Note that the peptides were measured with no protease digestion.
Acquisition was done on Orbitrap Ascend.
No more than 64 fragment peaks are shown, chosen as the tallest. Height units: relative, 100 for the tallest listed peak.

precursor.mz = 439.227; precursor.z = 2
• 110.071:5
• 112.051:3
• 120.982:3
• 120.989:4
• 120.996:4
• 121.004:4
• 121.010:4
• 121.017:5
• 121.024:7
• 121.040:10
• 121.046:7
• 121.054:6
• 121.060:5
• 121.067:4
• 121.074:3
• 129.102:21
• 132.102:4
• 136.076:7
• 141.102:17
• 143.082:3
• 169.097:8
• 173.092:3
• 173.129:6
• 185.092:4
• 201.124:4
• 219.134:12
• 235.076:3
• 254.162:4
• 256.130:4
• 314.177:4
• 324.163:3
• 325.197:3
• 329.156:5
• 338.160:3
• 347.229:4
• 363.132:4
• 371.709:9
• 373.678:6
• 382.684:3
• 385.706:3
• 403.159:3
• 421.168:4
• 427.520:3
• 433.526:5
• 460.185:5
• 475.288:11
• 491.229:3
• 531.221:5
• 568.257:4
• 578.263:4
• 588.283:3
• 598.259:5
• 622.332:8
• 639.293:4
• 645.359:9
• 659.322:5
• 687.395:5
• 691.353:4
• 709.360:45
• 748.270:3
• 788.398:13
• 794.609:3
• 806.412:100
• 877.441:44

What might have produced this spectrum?
* APSM(ox)GAKSL | 0.99

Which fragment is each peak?
y8	806.412
y7	709.360
precursor	877.441
a2	141.102
y8-H2O	788.398
y2	219.134
y5	475.288
y7-CH4SO	645.359
y6	622.332
b2	169.097
b8++	373.678
b6	531.221
b7	659.322
b5	460.185
internal-SM(ox)GA	363.132
y1	132.102
b3	256.130
y7-H2O	691.353
internal-PS	185.092
y2-H2O	201.124
y3	347.229
internal-PSM(ox)GAK	588.283
b4	403.159
internal-SM(ox)	235.076